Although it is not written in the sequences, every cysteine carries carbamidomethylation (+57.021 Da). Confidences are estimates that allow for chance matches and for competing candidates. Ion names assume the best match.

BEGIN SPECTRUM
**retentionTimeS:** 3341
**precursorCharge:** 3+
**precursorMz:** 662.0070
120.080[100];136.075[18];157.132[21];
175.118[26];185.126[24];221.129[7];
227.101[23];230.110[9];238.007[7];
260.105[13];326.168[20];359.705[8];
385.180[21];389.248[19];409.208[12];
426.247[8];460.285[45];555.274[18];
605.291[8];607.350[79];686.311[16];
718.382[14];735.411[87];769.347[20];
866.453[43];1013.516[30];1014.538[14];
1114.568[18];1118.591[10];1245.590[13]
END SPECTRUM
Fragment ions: immonium F at 120.08, a2 at 157.13, b2 at 185.13, int(PE) at 227.10, int(TQ) at 230.11, int(QM) at 260.11, int(PEV) at 326.17, y3 at 389.25, y4 at 460.29, int(PEVTQ) at 555.27, y5 at 607.35, int(PEVTQM) at 686.31, y6-17 at 718.38, y6 at 735.41, y7 at 866.45, y8 at 1013.52, y9 at 1114.57, y10 at 1245.59
Ranked matches: {"LAPEVTQMTFMQFASLR(+14.02)": "55%", "another sequence or form": "45%"}
Observed mass: 1982.999 Da

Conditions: The proteins underwent trypsin digestion. Fragmentation by HCD; spectra measured on Orbitrap Exploris 480.